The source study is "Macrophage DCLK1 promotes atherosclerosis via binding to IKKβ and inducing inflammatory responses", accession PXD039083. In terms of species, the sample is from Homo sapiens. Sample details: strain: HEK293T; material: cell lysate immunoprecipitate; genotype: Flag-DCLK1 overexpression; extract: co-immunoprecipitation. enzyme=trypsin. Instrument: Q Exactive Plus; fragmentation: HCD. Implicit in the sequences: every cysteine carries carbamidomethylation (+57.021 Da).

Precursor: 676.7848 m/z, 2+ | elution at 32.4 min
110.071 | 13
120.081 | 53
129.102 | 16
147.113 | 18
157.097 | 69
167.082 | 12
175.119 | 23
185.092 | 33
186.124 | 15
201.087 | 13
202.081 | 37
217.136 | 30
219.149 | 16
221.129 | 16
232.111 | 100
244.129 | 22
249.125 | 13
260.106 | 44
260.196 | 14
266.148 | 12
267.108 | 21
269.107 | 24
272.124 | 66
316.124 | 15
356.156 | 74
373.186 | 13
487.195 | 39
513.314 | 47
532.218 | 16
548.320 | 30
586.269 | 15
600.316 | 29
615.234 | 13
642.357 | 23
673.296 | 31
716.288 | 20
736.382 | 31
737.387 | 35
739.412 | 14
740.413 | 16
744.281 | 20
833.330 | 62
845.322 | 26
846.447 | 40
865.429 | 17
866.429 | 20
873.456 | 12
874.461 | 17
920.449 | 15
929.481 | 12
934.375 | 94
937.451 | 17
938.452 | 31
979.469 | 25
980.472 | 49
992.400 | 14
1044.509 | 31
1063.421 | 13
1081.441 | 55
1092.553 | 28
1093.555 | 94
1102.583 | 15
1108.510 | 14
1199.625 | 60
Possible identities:
  GDVFTCSVMHEA [99%]
PTMs: only the fixed ones
Cleavages seen: 7 of 11
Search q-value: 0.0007
Labelled peaks: 356.156 y3, 487.195 y4, 586.269 y5, 673.296 y6, 833.330 y7, 934.375 y8, 1081.441 y9, 272.124 b3, 201.087 y2-H2O, 1063.421 y9-H2O, 532.218 y9-H2O++, 244.129 a3, 110.071 immonium H, 120.081 immonium F